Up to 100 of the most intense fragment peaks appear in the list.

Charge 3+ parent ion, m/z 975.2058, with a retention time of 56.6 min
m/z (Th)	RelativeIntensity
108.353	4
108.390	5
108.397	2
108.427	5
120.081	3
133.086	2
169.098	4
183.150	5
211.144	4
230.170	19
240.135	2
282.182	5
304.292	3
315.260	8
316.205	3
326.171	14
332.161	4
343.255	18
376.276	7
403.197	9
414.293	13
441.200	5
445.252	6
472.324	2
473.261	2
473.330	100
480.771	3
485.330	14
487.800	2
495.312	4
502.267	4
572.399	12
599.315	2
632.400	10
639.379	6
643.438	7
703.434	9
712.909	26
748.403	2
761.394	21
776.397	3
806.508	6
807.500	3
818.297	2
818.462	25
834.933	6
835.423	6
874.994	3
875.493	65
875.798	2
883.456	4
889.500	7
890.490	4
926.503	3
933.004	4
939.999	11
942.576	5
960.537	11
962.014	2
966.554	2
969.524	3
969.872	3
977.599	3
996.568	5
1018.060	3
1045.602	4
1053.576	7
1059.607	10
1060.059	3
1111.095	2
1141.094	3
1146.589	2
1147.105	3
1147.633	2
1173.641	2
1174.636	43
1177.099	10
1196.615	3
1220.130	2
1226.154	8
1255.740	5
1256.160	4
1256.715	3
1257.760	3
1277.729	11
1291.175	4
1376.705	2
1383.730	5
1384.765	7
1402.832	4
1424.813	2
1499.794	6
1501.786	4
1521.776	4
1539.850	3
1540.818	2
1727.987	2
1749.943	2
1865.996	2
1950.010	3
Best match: no peptide assigned
Measured neutral mass: 2922.596 Da

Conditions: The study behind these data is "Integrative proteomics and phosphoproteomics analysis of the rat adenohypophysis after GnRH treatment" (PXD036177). The biological material was derived from Rattus norvegicus. Recorded for this sample: material: adenohypophysis; multiplexed conditions: negative control and GnRH (gonadorelin) treated. The digest was prepared with trypsin. The instrument was Q Exactive HF, and the fragmentation method was HCD.